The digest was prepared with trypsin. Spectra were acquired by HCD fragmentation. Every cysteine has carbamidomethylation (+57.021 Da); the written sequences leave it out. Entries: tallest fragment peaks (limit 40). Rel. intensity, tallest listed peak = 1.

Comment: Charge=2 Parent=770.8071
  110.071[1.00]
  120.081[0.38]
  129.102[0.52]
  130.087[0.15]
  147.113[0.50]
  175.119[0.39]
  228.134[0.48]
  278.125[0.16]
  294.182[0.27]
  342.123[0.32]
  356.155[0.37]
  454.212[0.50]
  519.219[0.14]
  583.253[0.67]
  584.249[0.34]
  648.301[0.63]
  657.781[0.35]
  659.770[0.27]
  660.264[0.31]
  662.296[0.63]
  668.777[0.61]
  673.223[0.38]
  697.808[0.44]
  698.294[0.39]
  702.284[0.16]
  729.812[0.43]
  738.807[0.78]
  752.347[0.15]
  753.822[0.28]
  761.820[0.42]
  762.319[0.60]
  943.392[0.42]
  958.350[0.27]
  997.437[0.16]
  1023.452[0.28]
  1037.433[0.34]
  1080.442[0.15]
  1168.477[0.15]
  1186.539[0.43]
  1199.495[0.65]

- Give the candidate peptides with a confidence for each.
  M(ox)GHSDEVADECFK
P(correct): 0.99

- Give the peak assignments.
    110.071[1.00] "Imm-H"
  120.081[0.38] "Imm-F"
  129.102[0.52] "y1-H2O"
  130.087[0.15] "y1-NH3"
  147.113[0.50] "y1"
  175.119[0.39] "?"
  228.134[0.48] "?"
  278.125[0.16] "b3-CH4SO"
  294.182[0.27] "y2"
  342.123[0.32] "b3"
  356.155[0.37] "?"
  454.212[0.50] "y3"
  519.219[0.14] "?"
  583.253[0.67] "y4"
  584.249[0.34] "?"
  648.301[0.63] "?"
  657.781[0.35] "?"
  659.770[0.27] "y11-H2O++"
  660.264[0.31] "y11-NH3++"
  662.296[0.63] "?"
  668.777[0.61] "y11++"
  673.223[0.38] "b6"
  697.808[0.44] "?"
  698.294[0.39] "?"
  702.284[0.16] "?"
  729.812[0.43] "?"
  738.807[0.78] "parent-CH4SO++"
  752.347[0.15] "?"
  753.822[0.28] "?"
  761.820[0.42] "?"
  762.319[0.60] "?"
  943.392[0.42] "?"
  958.350[0.27] "b9"
  997.437[0.16] "y8"
  1023.452[0.28] "?"
  1037.433[0.34] "?"
  1080.442[0.15] "?"
  1168.477[0.15] "?"
  1186.539[0.43] "?"
  1199.495[0.65] "y10"
Probably mixed in: LNFSHGTHEYHAE/2 at m/z 771.34, with 228.134 [b2], 356.155 [y3], 519.219 [y4], 943.392 [y8], 1080.442 [y9]